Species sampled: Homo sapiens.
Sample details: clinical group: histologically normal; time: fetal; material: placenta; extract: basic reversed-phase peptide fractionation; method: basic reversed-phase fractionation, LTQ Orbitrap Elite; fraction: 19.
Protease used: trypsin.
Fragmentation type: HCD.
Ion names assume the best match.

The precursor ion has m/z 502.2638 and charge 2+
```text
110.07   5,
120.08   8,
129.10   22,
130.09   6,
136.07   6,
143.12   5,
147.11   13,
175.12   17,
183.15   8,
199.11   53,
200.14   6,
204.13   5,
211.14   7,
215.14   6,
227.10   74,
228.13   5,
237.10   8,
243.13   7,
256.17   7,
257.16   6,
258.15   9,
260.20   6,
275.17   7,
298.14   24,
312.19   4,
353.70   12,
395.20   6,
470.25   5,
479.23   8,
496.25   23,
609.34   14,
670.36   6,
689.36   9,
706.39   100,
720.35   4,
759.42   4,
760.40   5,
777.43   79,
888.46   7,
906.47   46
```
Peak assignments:
  136.07 imm Y
  175.12 y1
  183.15 int(PI-CO)
  199.11 a2
  211.14 int(PI)
  215.14 int(IT)
  227.10 b2
  298.14 b3
  312.19 int(PIT)
  353.70 y6^2
  395.20 y3
  479.23 y4-NH3
  496.25 y4
  689.36 y6-NH3
  706.39 y6
  759.42 y7-H2O
  760.40 y7-NH3
  777.43 y7
  888.46 y8-H2O
  906.47 y8
Peptide: PQ(deam)APITGYR
Estimated probability: 99%
PTMs: deamidation on Q2 | Calculated mass: 1002.5134 Da | Error: -0.4 ppm | Matched intensity: 76% | Backbone bonds with an ion: 6 of 8 | Source protein: Fibronectin (FN1, P02751) | Observed mass: 1002.513 Da | Order taken from the database: P4-I5, G7-Y8